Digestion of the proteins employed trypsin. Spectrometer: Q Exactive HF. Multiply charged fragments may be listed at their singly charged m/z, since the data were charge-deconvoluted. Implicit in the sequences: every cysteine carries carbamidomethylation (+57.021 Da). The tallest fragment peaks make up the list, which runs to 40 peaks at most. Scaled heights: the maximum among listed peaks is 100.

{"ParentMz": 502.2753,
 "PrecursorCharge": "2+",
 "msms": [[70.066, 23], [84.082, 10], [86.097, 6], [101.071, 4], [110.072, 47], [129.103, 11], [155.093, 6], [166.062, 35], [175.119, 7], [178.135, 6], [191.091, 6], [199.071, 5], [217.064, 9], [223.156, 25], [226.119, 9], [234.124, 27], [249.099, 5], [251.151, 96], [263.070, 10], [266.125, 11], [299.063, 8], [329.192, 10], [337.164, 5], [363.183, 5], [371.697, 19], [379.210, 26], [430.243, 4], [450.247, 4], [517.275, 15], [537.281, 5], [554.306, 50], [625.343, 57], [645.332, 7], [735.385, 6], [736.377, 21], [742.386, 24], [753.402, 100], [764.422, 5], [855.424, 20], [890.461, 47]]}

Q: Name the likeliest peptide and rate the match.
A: LHQAPAGGPR (0.99)

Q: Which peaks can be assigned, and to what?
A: 753.402 [y8], 251.151 [b2], 625.343 [y7], 554.306 [y6], 110.072 [H immonium], 890.461 [y9], 379.210 [b3], 223.156 [a2], 70.066 [P immonium], 736.377 [y8-NH3], 266.125 [internal-HQ], 329.192 [y3], 226.119 [internal-PAG], 175.119 [y1], 86.097 [L/I immonium], 537.281 [y6-NH3], 337.164 [internal-HQA], 450.247 [b4], 101.071 [Q immonium]